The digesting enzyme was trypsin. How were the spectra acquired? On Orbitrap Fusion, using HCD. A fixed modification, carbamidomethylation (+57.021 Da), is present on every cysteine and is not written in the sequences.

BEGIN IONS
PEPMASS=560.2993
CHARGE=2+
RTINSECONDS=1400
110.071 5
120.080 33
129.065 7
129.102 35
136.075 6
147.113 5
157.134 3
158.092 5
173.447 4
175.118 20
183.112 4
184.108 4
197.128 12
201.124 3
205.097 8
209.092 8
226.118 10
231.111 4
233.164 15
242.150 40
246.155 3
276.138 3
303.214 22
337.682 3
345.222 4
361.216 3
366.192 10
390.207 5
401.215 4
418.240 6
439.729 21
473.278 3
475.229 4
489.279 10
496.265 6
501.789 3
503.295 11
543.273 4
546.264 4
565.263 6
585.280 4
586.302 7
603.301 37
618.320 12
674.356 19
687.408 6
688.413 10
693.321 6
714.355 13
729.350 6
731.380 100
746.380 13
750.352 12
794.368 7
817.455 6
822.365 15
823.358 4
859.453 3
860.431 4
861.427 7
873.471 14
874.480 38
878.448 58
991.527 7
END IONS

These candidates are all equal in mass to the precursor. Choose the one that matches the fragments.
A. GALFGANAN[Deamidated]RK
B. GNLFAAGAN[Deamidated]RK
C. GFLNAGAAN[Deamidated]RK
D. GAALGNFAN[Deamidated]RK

A, that is, GALFGANAN[Deamidated]RK.

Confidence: confident
Labelled peaks: {"147.113": "y1", "303.214": "y2", "418.240": "y3", "489.279": "y4", "674.356": "y6", "337.682": "y6^2", "731.380": "y7", "366.192": "y7^2", "878.448": "y8", "439.729": "y8^2", "991.527": "y9", "496.265": "y9^2", "129.065": "b2", "242.150": "b3", "129.102": "y1-H2O", "401.215": "y3-NH3", "714.355": "y7-NH3", "861.427": "y8-NH3", "205.097": "FG internal", "120.080": "imm(F)"}